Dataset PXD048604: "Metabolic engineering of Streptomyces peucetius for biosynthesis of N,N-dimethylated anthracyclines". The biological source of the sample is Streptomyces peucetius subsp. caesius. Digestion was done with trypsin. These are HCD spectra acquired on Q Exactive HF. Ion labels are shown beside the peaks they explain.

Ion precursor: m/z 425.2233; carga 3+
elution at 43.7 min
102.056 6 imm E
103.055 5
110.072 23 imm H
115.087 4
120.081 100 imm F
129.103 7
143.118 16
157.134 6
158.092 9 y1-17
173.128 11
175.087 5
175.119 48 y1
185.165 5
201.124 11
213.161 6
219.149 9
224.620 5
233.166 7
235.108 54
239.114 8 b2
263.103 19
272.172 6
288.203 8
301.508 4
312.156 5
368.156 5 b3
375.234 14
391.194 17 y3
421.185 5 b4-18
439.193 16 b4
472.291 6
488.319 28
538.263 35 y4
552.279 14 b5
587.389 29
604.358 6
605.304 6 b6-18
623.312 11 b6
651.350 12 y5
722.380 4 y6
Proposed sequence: HTEALALFTDR
Chance of being right: 0.99
Lower-ranked matches: none
Calculated mass: 1272.6463 Da | Precursor error: +1.4 ppm | Intensity explained: 54% | Bond coverage: 8 of 10 | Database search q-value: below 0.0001 | Organism: Streptomyces peucetius | Measured neutral mass: 1272.648 Da | Order not shown by the fragments: H1-T2, T9-D10